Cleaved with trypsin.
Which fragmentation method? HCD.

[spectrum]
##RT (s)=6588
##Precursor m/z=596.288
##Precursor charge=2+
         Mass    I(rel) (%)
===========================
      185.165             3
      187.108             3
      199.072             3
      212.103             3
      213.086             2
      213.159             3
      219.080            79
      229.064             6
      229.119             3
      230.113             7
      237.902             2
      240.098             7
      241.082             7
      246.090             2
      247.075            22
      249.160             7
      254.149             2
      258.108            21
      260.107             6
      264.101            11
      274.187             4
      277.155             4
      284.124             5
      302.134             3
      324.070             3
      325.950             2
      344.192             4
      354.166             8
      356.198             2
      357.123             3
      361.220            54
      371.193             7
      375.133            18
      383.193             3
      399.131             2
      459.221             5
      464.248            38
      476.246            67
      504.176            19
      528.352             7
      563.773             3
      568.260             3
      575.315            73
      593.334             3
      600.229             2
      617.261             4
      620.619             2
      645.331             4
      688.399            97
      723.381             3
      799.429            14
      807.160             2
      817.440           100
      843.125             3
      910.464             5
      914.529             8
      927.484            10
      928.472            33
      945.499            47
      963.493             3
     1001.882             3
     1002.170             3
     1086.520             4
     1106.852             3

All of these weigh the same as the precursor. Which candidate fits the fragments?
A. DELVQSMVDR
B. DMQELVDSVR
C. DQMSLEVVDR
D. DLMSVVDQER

The peptide is DMQELVDSVR (B). Matched b and y ions per candidate: 0 for A, 11 for B, 2 for C and 2 for D.

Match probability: 0.99
Labelled peaks: 185.165 internal LV-CO; 187.108 internal SV; 213.159 internal LV; 219.080 a_2; 229.064 b_2-H2O; 230.113 internal QE-CO; 240.098 internal QE-H2O; 247.075 b_2; 258.108 internal QE; 260.107 internal MQ; 274.187 y_2; 284.124 internal VDS-H2O; 302.134 internal VDS; 344.192 y_3-NH3; 357.123 b_3-H2O; 361.220 y_3; 371.193 internal QEL; 375.133 b_3; 459.221 y_4-NH3; 464.248 y_8-H2O(2+); 476.246 y_4; 504.176 b_4; 575.315 y_5; 600.229 b_5-NH3; 617.261 b_5; 688.399 y_6; 799.429 y_7-H2O; 817.440 y_7; 927.484 y_8-H2O; 928.472 y_8-NH3; 945.499 y_8